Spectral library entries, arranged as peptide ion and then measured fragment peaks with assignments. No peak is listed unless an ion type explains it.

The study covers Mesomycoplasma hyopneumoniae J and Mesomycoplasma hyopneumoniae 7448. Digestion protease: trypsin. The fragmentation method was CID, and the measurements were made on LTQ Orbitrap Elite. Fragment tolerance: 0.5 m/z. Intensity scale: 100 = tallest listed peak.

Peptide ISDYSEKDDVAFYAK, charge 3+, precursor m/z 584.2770
<pre>
(698.26,11) y6
(718.53,21) y12 2+
(776.11,100) y13 2+
(819.70,94) y14 2+
</pre>
How sure: almost certain, 99%

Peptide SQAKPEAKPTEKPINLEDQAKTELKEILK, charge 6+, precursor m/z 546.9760
<pre>
(216.08,20) b2
(372.41,100) y6 2+
(502.43,32) y4
(621.66,82) b17 3+
(630.36,96) y5
(631.19,29) y5 13C
(641.37,66) b6
(642.27,35) b6 13C
(659.84,54) b18 3+
(712.30,55) b7
</pre>
How sure: almost certain, 99%

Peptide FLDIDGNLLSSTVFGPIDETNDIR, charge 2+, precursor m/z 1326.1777
<pre>
(758.47,5) b7-NH3
(862.59,19) y7
(863.53,5) y7 13C
(888.60,5) b8
(983.68,4) b9-H2O
(984.63,6) b9-NH3
(1072.64,34) y9
(1073.74,14) y9 13C
(1088.64,6) b10
(1129.63,100) y10
(1130.59,37) y10 13C
(1276.73,87) y11 or b12
(1375.81,27) y12 or b13
(1476.98,18) y13
(1477.94,7) y13 13C
(1504.98,5) b14-H2O
(1522.99,13) b14
(1523.87,6) b14 13C
(1546.79,5) y14-NH3
(1563.79,17) y14
(1564.92,7) y14 13C
(1580.05,5) b15
(1650.99,35) y15
(1651.94,30) y15 13C
(1764.05,26) y16
(1765.08,7) y16 13C
</pre>
How sure: almost certain, 99%